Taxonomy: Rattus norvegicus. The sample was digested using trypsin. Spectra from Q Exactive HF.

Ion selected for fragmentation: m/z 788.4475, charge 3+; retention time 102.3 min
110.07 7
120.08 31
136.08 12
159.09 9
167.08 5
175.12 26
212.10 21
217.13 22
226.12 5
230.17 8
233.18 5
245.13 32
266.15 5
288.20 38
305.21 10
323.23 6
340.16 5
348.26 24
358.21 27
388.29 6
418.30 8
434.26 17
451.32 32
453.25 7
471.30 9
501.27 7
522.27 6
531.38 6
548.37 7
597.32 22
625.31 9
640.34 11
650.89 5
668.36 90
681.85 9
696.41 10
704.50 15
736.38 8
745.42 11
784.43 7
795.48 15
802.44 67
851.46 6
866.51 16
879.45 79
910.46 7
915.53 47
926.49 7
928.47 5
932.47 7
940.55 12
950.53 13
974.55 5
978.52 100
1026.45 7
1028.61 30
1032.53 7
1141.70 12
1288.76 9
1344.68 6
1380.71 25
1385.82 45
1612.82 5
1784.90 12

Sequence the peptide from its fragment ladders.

Converting the precursor at m/z 788.4475 (3+) to neutral mass gives 2362.321 Da.

y series, C-terminal end first, starting from the mass of water plus a proton (19.018):
y1 175.12: +156.10 = R
y2 288.20: +113.08 = L/I
y? 745.42: +457.22 = a gap that this step does not resolve
y? 802.44: +57.02 = G
y? 915.53: +113.09 = L/I
y? 1028.61: +113.08 = L/I
y? 1141.70: +113.09 = L/I
y? 1288.76: +147.06 = F
y? 1385.82: +97.06 = P
Gap between the last y ion and the whole peptide (MH+): 977.51 = a gap that this step does not resolve

b ladder from the N-terminus, baseline proton = 1.007:
b1 434.26: +433.25 = E with the terminal +304.21
b2 597.32: +163.06 = Y
b3 668.36: +71.04 = A
b5 879.45: +211.09 = possibly N + P
b6 978.52: +99.07 = V

Together the steps give [+304.2071]-EYA[gap 211.09]VPFLLLG[gap 457.22]LR, with each open stretch written as its mass. Leu and Ile weigh the same, so both are written L.

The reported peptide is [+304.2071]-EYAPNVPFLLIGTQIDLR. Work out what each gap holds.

211.09 Da is PN, whose residues add up to 211.096.
457.22 Da is TQID, whose residues add up to 457.217.
Total: 2362.322 Da calculated, 2362.321 Da from the precursor.

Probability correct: 0.99
What each peak is:
imm F 120.08
imm Y 136.08
y1 175.12
int PN 212.10
int PF-CO 217.13
int PF 245.13
y2 288.20
intact tag 305.21
int PFL 358.21
b1 434.26
int PFLL 471.30
b2 597.32
b3 668.36
y6 745.42
y7-H2O 784.43
y7 802.44
a5 851.46
b5 879.45
y8 915.53
a6 950.53
b6 978.52
y9 1028.61
y10 1141.70
y11 1288.76
y12 1385.82